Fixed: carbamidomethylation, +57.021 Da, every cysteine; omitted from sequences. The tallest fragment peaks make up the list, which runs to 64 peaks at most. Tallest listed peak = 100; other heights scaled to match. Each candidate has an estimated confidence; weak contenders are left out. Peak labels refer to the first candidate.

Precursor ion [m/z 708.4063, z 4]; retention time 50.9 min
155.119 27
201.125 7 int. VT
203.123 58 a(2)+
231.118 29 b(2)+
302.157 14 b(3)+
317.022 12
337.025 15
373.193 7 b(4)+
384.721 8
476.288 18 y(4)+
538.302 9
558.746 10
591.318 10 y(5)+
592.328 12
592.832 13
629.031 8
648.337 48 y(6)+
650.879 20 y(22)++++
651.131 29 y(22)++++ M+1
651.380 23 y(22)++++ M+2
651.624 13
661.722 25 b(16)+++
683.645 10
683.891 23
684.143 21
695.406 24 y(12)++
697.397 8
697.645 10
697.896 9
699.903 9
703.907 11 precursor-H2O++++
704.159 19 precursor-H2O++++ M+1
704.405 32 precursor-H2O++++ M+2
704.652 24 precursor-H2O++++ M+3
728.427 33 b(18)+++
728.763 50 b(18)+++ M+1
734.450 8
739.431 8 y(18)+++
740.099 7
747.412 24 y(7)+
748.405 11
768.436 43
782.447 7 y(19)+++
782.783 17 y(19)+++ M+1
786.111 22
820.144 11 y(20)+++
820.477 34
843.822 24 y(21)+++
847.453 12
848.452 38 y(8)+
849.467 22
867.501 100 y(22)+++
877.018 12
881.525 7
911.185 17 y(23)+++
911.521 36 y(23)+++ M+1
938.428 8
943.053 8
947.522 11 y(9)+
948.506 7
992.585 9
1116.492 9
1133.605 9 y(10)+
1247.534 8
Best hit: VMAAIEKVRKWEKKWVTVGDTSLR
Confidence in the match: firm
PTMs: none
Formula: C128H212N36O34S
Theoretical neutral mass: 2829.5687 Da
Precursor error: +9.7 ppm
Intensity explained: 64%
Cleavages seen: 14 of 23
Observed mass: 2829.596 Da

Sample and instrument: The biological source of the sample is Homo sapiens. Protease for the digest: trypsin. Peptide fragmentation: HCD.